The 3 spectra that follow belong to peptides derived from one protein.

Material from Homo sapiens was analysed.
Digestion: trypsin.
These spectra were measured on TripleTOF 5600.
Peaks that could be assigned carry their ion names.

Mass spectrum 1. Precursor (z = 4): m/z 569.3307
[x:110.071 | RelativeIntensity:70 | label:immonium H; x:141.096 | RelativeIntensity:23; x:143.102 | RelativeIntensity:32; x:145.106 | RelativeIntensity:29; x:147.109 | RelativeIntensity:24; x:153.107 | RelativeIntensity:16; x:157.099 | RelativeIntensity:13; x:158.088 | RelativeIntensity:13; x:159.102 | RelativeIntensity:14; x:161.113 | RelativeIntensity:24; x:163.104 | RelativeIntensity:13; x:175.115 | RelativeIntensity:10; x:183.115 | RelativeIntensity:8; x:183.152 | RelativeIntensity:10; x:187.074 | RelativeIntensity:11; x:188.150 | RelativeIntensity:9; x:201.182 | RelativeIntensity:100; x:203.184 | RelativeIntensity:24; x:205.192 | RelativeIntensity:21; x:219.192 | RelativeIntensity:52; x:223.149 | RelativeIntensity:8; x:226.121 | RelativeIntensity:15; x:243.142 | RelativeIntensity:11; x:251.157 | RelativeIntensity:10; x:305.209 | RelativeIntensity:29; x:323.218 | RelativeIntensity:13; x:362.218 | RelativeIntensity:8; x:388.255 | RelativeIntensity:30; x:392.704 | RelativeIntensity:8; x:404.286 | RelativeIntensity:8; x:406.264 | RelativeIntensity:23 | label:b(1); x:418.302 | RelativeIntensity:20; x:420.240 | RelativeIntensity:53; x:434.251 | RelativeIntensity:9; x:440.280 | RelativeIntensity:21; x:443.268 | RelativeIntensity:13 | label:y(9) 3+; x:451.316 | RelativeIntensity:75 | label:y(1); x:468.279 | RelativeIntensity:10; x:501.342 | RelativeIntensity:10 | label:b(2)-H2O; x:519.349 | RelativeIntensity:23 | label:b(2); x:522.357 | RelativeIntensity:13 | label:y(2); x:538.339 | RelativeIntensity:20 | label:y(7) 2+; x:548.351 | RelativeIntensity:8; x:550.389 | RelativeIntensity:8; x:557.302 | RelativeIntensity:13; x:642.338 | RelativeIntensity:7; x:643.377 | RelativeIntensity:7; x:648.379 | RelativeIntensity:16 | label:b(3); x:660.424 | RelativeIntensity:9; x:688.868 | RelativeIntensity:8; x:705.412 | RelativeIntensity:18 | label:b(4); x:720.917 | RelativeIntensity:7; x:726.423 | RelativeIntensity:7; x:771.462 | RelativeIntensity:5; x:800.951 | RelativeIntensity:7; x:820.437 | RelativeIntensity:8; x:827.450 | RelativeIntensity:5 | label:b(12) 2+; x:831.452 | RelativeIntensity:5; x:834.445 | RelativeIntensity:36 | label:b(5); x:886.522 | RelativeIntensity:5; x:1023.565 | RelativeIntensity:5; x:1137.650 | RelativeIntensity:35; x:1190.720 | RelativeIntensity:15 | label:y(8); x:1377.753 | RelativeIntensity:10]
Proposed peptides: {"[iTRAQ8plex]-TLEGELHDLRGQVAK[iTRAQ8plex]": 0.99}

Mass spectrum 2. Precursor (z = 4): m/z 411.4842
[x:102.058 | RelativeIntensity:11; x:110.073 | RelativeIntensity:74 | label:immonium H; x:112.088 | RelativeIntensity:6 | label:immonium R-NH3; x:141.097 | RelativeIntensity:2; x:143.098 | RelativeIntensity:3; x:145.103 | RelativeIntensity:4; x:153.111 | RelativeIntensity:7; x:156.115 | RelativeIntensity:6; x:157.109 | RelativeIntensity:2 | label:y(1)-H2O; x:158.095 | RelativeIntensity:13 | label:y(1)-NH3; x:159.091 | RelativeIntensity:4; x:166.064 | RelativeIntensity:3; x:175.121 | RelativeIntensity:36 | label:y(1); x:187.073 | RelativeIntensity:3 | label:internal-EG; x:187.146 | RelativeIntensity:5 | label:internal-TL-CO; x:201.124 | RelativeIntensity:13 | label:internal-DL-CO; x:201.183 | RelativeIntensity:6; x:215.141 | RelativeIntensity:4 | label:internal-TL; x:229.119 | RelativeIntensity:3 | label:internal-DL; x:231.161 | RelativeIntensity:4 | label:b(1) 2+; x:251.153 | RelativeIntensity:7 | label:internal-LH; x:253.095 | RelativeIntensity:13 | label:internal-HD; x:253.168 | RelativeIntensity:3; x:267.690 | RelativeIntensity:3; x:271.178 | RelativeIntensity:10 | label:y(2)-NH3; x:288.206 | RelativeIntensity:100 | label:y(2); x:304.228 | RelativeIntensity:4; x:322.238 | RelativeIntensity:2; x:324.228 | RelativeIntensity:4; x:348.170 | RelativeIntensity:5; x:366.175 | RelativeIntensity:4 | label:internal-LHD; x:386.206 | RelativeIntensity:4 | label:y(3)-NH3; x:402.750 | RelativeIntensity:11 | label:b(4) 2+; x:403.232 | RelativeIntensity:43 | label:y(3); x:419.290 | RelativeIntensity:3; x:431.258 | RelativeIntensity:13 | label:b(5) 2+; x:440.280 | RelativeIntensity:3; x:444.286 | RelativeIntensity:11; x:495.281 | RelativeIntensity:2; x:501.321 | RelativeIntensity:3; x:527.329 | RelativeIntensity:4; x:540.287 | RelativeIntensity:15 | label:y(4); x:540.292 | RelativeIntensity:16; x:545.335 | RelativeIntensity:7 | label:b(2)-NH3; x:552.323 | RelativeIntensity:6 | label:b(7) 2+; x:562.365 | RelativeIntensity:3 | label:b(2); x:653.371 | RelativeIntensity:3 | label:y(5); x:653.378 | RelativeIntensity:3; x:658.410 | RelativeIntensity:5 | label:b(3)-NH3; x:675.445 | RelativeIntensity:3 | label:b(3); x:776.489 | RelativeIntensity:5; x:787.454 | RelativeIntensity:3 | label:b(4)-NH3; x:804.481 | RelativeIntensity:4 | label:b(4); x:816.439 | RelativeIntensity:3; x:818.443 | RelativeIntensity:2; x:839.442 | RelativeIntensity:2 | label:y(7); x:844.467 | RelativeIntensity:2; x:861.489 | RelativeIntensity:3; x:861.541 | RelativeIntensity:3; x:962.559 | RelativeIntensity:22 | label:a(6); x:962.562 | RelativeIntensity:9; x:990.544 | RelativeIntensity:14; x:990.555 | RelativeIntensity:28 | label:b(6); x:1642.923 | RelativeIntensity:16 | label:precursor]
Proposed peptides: {"[iTRAQ8plex]-RTLEGELHDLR": 0.99}

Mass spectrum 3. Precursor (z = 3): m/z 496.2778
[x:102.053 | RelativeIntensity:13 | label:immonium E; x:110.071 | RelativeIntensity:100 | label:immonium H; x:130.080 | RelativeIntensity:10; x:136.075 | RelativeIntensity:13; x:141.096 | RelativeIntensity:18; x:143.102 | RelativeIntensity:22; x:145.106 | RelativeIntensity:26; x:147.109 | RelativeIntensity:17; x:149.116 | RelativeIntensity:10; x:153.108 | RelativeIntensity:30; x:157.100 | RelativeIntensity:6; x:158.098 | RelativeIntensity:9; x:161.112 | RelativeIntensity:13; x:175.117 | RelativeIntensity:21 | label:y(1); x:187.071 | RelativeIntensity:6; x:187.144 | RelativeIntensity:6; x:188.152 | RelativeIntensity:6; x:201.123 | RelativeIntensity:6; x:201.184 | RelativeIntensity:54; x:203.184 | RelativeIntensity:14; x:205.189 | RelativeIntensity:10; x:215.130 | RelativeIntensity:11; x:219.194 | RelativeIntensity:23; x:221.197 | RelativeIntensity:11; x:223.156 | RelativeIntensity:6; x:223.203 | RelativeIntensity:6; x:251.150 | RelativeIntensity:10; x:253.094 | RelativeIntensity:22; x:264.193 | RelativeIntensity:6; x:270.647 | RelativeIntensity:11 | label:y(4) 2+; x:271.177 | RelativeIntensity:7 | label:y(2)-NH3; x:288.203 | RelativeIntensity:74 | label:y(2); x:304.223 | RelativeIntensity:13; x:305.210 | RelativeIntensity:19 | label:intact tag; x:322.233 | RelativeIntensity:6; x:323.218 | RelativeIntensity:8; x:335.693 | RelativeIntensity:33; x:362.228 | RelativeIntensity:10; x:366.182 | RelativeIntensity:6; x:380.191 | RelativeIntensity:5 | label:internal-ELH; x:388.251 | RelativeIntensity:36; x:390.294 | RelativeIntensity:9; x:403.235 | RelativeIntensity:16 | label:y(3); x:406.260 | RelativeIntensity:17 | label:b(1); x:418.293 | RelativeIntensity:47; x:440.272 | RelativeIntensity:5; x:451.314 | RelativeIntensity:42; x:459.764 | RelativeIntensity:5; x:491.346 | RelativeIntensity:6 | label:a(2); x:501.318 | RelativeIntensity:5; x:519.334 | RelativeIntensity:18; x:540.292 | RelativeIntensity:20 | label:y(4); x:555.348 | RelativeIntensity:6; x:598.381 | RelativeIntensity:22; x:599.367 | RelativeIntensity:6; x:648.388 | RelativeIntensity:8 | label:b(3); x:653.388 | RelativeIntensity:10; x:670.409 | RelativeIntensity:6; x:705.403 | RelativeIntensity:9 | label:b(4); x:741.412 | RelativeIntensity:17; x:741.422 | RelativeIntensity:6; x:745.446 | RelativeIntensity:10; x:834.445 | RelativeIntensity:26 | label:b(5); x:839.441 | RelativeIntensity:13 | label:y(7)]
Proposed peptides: {"[iTRAQ8plex]-TLEGELHDLR": 0.99}

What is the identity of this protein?
Prelamin-A/C (LMNA, P02545).

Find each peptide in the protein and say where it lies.
RTLEGELHDLR (156-166), TLEGELHDLR (157-166), TLEGELHDLRGQVAK (157-171).

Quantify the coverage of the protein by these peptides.
2% of the protein: 16 of 664 residues.